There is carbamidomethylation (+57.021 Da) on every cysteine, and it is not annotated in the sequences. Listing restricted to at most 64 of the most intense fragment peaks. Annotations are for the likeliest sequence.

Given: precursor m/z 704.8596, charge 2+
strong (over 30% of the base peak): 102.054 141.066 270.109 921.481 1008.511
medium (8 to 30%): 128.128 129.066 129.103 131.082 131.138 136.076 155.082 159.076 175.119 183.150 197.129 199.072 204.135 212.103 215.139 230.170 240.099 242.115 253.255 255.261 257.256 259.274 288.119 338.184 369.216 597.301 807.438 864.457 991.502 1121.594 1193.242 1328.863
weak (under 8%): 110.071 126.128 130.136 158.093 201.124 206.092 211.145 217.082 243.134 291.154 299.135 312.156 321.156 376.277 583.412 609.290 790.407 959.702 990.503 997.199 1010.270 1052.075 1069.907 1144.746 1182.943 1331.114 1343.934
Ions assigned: 175.119 (y1 +R), 338.184 (y2 +Y), 597.301 (y5 +TGT), 807.438 (y7 +PL), 864.457 (y8 +G), 921.481 (y9 +G), 1008.511 (y10 +S), 1121.594 (y11 +I), 159.076 (b2 +AS), 288.119 (b3 +E), 158.093 (y1-NH3), 321.156 (y2-NH3), 790.407 (y7-NH3), 990.503 (y10-H2O), 141.066 (b2-H2O), 270.109 (b3-H2O), 131.082 (a2), 155.082 (GP internal), 183.150 (PL-CO internal), 197.129 (LT-H2O internal), 199.072 (SE-H2O internal), 201.124 (IS internal), 211.145 (PL internal), 212.103 (GGP internal), 215.139 (LT internal), 217.082 (SE internal), 243.134 (EI internal), 299.135 (SGGP internal), 369.216 (GPLT internal), 102.054 (Imm-E), 136.076 (Imm-Y)
Best hit: ASEISGGPLTGTYR - 99%
Mods: none
Molecular formula: C60H97N17O22
Precursor mass error: +3.7 ppm
Matched intensity: 67%
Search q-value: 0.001
Measured neutral mass: 1407.705 Da
Order not fixed by the main ion series: A1-S2, P8-L9, T10-T12

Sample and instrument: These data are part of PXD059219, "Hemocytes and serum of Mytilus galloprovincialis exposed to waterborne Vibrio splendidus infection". Material from Mytilus galloprovincialis was analysed. Recorded for this sample: run type: fraction series; material: hemocytes; tmt mix: 5 control and 5 Vibrio splendidus infected pools; fraction: high pH fraction 2. The peptides result from digestion with trypsin. Instrument: LTQ Orbitrap Elite.